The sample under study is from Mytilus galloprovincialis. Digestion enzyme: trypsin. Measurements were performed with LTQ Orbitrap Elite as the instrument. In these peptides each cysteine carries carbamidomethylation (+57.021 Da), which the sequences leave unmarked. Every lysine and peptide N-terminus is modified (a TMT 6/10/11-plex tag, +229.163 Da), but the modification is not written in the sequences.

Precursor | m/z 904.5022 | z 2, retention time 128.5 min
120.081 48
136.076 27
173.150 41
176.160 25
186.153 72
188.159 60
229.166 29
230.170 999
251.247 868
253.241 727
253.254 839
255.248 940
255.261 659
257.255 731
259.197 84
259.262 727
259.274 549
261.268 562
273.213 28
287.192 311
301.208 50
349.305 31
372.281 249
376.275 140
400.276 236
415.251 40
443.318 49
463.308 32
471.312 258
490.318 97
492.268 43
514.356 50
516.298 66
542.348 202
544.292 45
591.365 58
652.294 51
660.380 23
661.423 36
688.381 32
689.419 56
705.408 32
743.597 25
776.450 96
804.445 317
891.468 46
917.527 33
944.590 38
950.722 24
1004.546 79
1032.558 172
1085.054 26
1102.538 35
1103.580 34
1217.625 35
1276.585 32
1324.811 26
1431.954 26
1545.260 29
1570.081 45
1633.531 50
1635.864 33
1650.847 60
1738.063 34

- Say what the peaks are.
  376.275 y1 +K, 490.318 y2 +N, 591.365 y3 +T, 705.408 y4 +N, 776.450 y5 +A, 891.468 y6 +D, 1004.546 y7 +L, 287.192 b1 +G, 400.276 b2 +I, 471.312 b3 +A, 542.348 b4 +A, 689.419 b5 +F, 804.445 b6 +D, 917.527 b7 +L, 1032.558 b8 +D, 1103.580 b9 +A, 1217.625 b10 +N, 688.381 y4-NH3, 259.197 a1, 372.281 a2, 443.318 a3, 514.356 a4, 661.423 a5, 120.081 F immonium, 230.170 cleaved tag

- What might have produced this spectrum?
  GIAAFDLDANTNK
Probability: 0.99
Could also be: -

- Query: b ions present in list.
  b1, b2, b3, b4, b5, b6, b7, b8, b9 and b10.